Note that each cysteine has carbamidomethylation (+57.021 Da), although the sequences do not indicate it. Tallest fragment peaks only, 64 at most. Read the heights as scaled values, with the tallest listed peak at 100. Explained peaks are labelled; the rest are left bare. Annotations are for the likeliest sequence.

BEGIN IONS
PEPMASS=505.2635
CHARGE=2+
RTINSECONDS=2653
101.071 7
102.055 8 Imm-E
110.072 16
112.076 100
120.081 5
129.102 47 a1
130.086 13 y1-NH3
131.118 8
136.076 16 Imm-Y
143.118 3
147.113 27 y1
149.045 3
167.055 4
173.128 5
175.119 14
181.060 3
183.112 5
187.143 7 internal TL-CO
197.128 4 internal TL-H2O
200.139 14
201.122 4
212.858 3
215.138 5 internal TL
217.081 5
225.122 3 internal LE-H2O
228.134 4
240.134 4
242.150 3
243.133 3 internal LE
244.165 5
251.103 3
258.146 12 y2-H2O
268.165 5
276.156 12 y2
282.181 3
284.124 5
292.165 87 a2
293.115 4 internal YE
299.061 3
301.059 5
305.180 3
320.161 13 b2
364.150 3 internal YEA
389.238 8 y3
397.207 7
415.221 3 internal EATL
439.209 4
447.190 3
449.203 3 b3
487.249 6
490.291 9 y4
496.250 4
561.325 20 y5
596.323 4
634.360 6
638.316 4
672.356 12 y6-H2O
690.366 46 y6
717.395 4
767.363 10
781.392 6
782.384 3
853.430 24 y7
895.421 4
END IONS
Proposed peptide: K(fo)YEATLEK
Confidence in the match: high, 85%
Other candidates: another sequence or form (very low, 15%)
Calculated mass: 1008.5128 Da; Precursor error: -0.3 ppm; Bond coverage: 7 of 7; From protein: Albumin (Alb, P07724); Residues: 376-383; Protein's organism: Mus musculus; Precursor neutral mass: 1008.512 Da; Order taken from the database: none

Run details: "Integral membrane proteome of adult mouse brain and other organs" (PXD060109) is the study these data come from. The analysed material came from Mus musculus. Experimental condition: genotype: wild type; material: lung; extract: integral membrane fraction (carbonate-extracted); time: adult. Protein cleavage by trypsin.